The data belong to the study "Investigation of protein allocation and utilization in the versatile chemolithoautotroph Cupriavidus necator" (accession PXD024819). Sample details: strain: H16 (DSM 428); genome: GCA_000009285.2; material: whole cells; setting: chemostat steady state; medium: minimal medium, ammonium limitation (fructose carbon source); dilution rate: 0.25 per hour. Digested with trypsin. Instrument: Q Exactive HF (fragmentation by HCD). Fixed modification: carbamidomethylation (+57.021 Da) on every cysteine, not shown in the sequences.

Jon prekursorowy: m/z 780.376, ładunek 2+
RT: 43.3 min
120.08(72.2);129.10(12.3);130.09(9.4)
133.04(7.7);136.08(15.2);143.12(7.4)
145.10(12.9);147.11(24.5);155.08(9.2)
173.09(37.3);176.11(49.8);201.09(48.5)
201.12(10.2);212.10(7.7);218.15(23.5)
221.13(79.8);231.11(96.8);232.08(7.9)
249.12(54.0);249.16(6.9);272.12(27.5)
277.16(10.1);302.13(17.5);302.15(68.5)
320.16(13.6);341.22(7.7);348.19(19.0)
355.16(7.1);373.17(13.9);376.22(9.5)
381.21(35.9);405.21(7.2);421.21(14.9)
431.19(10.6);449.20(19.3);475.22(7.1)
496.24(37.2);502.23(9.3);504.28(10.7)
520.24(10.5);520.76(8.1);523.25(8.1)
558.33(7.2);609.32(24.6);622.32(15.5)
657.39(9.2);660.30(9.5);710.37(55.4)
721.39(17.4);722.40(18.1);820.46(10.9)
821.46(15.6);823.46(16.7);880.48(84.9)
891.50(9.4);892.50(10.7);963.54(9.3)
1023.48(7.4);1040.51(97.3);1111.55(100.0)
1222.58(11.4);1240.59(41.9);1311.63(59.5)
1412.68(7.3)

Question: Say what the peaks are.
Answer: 120.08 -> imm(F) | 129.10 -> y1-H2O | 130.09 -> y1-NH3 | 133.04 -> imm(C(cam)) | 136.08 -> imm(Y) | 145.10 -> internal TA-CO | 147.11 -> y1 | 155.08 -> internal TA-H2O | 173.09 -> internal TA | 201.09 -> internal AE | 201.12 -> y2-NH3 | 218.15 -> y2 | 221.13 -> a2 | 231.11 -> b2-H2O | 232.08 -> internal AC | 249.12 -> b2 | 272.12 -> internal AEA | 302.13 -> internal TAE | 302.15 -> b3-H2O | 320.16 -> b3 | 373.17 -> internal TAEA | 381.21 -> y3 | 421.21 -> a4 | 431.19 -> b4-H2O | 449.20 -> b4 | 496.24 -> y4 | 502.23 -> b5-H2O | 520.24 -> b5 | 520.76 -> y9++ | 609.32 -> y5 | 710.37 -> y6 | 823.46 -> y7 | 880.48 -> y8 | 1023.48 -> y9-NH3 | 1040.51 -> y9 | 1111.55 -> y10 | 1222.58 -> y11-H2O | 1240.59 -> y11 | 1311.63 -> y12 | 1412.68 -> y13

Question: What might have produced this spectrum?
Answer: FTAEACGLTLDYAK (confident, 99%)